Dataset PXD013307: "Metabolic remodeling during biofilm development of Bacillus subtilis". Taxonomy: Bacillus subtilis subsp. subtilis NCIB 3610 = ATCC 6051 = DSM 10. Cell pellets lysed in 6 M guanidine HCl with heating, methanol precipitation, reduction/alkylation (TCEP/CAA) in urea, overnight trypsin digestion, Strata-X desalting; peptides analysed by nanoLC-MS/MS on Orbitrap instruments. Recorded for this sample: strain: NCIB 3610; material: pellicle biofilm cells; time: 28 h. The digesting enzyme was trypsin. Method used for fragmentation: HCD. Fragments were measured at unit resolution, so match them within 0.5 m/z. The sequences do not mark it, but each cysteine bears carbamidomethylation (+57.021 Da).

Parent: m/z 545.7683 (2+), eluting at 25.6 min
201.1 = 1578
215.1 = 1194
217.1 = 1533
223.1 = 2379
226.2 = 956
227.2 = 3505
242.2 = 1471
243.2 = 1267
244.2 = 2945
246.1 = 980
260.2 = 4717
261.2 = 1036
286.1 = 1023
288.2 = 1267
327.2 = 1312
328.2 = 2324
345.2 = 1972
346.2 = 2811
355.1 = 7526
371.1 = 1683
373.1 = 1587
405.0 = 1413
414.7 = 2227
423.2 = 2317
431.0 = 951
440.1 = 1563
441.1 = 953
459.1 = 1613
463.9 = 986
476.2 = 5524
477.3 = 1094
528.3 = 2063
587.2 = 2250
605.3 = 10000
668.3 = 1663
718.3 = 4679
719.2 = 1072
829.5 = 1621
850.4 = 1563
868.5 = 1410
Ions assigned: 217.1 is a(2), 227.2 is b(2)-H2O, 242.2 is y(2)-H2O, 260.2 is y(2), 345.2 is a(3), 355.1 is b(3)-H2O, 371.1 is y(3)-H2O, 373.1 is b(3), 476.2 is y(4), 477.3 is y(4) iso1, 587.2 is y(5)-H2O or a(5), 605.3 is y(5), 718.3 is y(6), 719.2 is y(6) iso1
Ranking:
1. EDQIESEIK (98%)
Modified residues: none
Elemental formula: C45H75N11O20
Monoisotopic mass: 1089.5190 Da
Error: +2.8 ppm
Matched intensity: 54%
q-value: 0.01
Protein's organism: Bacillus subtilis
Observed mass: 1089.522 Da